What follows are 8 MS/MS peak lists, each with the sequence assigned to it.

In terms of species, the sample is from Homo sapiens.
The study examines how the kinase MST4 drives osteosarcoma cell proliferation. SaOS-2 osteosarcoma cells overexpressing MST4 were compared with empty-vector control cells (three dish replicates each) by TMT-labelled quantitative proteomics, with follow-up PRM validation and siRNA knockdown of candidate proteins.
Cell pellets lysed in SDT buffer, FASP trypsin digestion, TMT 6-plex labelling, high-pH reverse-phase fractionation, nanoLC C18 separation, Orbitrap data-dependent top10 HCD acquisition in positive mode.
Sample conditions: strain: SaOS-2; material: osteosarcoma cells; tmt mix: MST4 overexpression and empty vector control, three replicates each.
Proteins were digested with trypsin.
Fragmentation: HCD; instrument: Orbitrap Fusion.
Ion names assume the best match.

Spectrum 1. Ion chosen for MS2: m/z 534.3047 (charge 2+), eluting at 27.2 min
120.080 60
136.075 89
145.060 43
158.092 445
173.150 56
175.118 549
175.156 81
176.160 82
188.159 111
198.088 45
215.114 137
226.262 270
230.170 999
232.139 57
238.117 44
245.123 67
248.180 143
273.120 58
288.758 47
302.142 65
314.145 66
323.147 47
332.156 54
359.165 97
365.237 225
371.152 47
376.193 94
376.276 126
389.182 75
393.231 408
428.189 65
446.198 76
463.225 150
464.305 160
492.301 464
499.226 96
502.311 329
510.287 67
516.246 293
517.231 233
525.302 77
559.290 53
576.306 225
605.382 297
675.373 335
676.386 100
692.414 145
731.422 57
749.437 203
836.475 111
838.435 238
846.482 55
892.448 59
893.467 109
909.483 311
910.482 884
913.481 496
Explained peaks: y1 (175.118), y2 (232.139), y4 (376.193), y5 (463.225), y6 (576.306), y7 (675.373), b1 (393.231), b2 (492.301), b3 (605.382), b4 (692.414), b5 (749.437), b6 (836.475), y1-NH3 (158.092), y2-NH3 (215.114), y3-NH3 (302.142), y4-NH3 (359.165), y5-NH3 (446.198), b5-H2O (731.422), a1 (365.237), a2 (464.305), precursor-H2O^2 (525.302), internal-SG (145.060), Imm-Y (136.075), cleaved tag (230.170)
Possible identities:
1. [TMT6plex]-YVLSGSGR (prob. 99%)

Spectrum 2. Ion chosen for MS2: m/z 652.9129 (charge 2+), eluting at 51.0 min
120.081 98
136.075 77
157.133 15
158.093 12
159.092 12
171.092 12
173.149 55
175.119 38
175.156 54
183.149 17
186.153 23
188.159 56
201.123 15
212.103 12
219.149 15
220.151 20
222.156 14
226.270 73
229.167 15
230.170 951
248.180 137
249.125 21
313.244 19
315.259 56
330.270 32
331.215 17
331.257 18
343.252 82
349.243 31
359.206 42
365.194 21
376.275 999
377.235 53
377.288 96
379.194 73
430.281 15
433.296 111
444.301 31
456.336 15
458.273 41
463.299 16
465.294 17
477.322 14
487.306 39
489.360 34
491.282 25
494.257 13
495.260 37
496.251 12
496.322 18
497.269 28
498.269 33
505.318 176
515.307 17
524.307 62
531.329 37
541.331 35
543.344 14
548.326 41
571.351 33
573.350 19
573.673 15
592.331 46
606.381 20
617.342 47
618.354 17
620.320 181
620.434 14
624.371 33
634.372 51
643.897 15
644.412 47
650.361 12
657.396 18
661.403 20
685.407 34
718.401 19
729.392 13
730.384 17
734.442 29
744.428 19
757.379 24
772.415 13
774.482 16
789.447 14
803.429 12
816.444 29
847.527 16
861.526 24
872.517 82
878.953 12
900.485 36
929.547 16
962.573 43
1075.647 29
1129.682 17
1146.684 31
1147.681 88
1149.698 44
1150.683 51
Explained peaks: y1 (376.275), y2 (433.296), y3 (548.326), y4 (661.403), y5 (774.482), y6 (861.526), y7 (962.573), b1 (343.252), b2 (444.301), b3 (531.329), b4 (644.412), b6 (872.517), b7 (929.547), a1 (315.259), precursor-H2O^2 (643.897), cleaved tag (230.170)
Possible identities:
1. [TMT6plex]-LTSLIDGK[TMT6plex] (prob. 99%)

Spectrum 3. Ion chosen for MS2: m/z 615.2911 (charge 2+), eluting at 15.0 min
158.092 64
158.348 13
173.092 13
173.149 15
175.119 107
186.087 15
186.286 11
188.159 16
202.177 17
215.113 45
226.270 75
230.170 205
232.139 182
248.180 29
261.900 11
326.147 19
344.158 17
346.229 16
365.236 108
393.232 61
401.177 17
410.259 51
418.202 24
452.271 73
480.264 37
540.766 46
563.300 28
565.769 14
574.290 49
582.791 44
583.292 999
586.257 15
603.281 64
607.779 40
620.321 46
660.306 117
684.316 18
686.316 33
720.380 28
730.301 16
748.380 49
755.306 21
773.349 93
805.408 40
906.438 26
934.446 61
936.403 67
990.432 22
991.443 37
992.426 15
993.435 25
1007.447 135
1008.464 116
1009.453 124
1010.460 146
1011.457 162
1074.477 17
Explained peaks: y1 (175.119), y2 (232.139), y4 (418.202), y6 (603.281), b1 (393.232), b2 (480.264), b4 (684.316), y1-NH3 (158.092), y2-NH3 (215.113), y3-NH3 (344.158), y4-NH3 (401.177), y6-NH3 (586.257), y7-CH4SO (686.316), y8-CH4SO (773.349), b3-CH4SO (563.300), b4-CH4SO (620.321), b5-CH4SO (748.380), b7-CH4SO (934.446), a1 (365.236), a2 (452.271), precursor-CH4SO^2 (583.292), cleaved tag (230.170)
Possible identities:
1. [TMT6plex]-YSM[Oxidation]GQGEGR (prob. 99%)

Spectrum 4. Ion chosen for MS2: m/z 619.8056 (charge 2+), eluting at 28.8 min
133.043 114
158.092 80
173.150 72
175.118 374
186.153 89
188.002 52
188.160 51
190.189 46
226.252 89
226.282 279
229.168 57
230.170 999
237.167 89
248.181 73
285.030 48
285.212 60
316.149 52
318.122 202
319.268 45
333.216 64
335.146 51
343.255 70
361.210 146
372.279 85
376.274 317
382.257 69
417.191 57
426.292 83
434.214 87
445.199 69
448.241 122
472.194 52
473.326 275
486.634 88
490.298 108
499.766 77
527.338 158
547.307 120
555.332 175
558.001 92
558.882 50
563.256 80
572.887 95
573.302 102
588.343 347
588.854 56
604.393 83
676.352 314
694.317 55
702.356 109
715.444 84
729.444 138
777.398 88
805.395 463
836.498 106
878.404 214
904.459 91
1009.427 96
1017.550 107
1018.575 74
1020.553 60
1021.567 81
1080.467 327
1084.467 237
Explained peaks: y1 (175.118), y2 (335.146), y3 (434.214), y4 (563.256), y7 (878.404), b1 (361.210), b2 (448.241), b3 (547.307), b4 (676.352), b5 (805.395), b6 (904.459), y1-NH3 (158.092), y2-NH3 (318.122), y3-NH3 (417.191), a1 (333.216), a5 (777.398), internal-SVE (316.149), Imm-C(cam) (133.043), cleaved tag (230.170)
Possible identities:
1. [TMT6plex]-MSVEEVC[Carbamidomethyl]R (prob. 99%)

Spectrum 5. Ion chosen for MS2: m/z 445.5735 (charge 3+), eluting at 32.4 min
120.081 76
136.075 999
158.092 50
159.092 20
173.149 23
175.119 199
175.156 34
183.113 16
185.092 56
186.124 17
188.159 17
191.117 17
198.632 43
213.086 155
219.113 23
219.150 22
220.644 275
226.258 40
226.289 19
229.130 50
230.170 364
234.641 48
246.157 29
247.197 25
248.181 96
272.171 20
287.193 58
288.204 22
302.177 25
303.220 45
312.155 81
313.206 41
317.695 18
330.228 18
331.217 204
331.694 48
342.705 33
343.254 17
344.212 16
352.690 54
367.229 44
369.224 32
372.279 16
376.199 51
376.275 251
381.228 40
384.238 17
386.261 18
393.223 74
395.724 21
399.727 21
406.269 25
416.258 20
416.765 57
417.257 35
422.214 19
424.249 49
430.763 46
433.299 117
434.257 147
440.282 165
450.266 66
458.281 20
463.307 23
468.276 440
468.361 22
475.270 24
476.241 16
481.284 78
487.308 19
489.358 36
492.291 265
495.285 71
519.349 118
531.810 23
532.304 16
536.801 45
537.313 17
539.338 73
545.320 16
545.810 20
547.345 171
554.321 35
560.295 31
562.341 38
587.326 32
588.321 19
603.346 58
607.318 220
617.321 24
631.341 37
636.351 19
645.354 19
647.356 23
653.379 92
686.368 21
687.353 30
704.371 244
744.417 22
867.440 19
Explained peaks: y1 (175.119), y2 (246.157), y3 (393.223), y4 (492.291), y5 (607.318), y6 (704.371), y6^2 (352.690), y7 (867.440), b1 (331.217), b2 (468.276), b2^2 (234.641), b3 (631.341), b5^2 (422.214), y1-NH3 (158.092), y2-NH3 (229.130), y3-NH3 (376.199), y4-NH3 (475.270), y6-H2O (686.368), b2-H2O (450.266), a1 (303.220), a2 (440.282), a3 (603.346), internal-PD-CO (185.092), internal-FA-CO (191.117), internal-PD (213.086), internal-FA (219.113), internal-PDV (312.155), Imm-F (120.081), Imm-Y (136.075), cleaved tag (230.170)
Possible identities:
1. [TMT6plex]-THYPDVFAR (prob. 99%)

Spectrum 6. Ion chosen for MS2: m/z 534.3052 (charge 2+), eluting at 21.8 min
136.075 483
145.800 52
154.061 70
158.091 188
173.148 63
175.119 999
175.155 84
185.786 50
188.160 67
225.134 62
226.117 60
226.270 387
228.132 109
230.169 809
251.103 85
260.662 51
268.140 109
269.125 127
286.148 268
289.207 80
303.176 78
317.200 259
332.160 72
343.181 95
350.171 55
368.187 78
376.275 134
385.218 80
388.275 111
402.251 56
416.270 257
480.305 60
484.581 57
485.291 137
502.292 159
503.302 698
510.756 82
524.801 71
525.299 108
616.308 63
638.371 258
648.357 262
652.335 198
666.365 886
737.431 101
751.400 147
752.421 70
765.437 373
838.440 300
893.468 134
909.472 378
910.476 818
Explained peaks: y1 (175.119), y2 (303.176), y3 (402.251), y5 (652.335), y6 (751.400), b1 (317.200), b2 (416.270), b3 (503.302), b4 (666.365), b5 (765.437), y1-NH3 (158.091), y2-NH3 (286.148), y3-NH3 (385.218), b3-H2O (485.291), b4-H2O (648.357), a1 (289.207), a2 (388.275), a4 (638.371), precursor-H2O^2 (525.299), internal-VQ (228.132), internal-SY (251.103), internal-VSY-H2O (332.160), internal-VSY (350.171), Imm-Y (136.075), cleaved tag (230.169)
Possible identities:
1. [TMT6plex]-SVSYVQR (prob. 99%)

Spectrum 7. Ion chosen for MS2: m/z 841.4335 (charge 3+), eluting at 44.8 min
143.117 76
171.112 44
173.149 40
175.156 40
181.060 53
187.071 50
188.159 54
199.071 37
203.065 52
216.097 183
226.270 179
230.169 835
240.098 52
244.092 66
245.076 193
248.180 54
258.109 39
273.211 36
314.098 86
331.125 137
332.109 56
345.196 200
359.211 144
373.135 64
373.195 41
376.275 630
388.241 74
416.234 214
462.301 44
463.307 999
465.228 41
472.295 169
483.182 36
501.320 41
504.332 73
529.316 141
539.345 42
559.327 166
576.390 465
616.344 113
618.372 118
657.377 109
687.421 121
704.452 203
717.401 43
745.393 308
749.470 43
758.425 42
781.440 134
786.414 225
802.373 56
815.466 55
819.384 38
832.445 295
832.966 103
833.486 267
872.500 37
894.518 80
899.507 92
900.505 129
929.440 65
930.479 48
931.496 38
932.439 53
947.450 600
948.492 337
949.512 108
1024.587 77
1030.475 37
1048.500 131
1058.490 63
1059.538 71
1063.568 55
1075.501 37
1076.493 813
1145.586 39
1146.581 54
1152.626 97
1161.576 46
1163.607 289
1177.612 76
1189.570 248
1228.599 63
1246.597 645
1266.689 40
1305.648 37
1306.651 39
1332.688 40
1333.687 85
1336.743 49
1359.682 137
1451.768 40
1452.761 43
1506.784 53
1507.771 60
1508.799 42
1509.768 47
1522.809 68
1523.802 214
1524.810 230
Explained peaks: y1 (376.275), y2 (463.307), y3 (576.390), y4 (704.452), y5 (833.486), y8 (1163.607), b1 (359.211), b2 (472.295), b3 (559.327), b4 (616.344), b5 (745.393), b7 (947.450), b8 (1076.493), b9 (1189.570), b10 (1246.597), b11 (1359.682), y4-NH3 (687.421), y6-NH3 (931.496), y8-H2O (1145.586), y8-NH3 (1146.581), b7-H2O (929.440), b8-H2O (1058.490), a5 (717.401), a8 (1048.500), a9 (1161.576), internal-LG-CO (143.117), internal-LG (171.112), internal-GE (187.071), internal-SD (203.065), internal-SQ (216.097), internal-EQ-H2O (240.098), internal-QD (244.092), internal-DE (245.076), internal-EQ (258.109), internal-ESD-H2O (314.098), internal-SQD (331.125), internal-ESD (332.109), internal-QDE (373.135), cleaved tag (230.169)
Possible identities:
1. [TMT6plex]-ELSGESDELGISQDEQLSK[TMT6plex] (prob. 99%)

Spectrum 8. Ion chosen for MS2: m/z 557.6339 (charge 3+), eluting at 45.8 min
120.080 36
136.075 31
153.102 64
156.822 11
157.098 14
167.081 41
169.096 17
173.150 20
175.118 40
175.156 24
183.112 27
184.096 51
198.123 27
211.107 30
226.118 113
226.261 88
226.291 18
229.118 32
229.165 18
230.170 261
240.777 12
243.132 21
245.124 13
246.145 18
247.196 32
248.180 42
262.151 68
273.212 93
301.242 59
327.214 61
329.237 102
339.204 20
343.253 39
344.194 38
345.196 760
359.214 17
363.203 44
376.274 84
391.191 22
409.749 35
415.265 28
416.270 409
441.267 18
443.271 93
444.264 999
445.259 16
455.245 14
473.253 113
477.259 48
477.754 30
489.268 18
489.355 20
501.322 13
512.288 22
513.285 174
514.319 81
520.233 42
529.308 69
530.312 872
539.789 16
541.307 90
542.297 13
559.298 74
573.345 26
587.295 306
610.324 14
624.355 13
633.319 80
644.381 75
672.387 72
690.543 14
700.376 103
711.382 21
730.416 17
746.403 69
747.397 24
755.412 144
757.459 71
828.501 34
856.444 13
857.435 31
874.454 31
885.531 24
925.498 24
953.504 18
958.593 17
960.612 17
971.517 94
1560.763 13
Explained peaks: y1 (175.118), y2 (262.151), y3 (391.191), y4 (520.233), y5 (633.319), y6 (746.403), y7 (874.454), y8 (971.517), b1 (345.196), b2 (473.253), b3 (587.295), b4 (700.376), b6 (925.498), y2-NH3 (245.124), y7-H2O (856.444), y7-NH3 (857.435), y8-H2O (953.504), y8-H2O^2 (477.259), y8-NH3^2 (477.754), b2-H2O (455.245), a2 (445.259), a3 (559.298), a4 (672.387), cleaved tag (230.170)
Possible identities:
1. [TMT6plex]-DQNLPQILEESR (prob. 99%)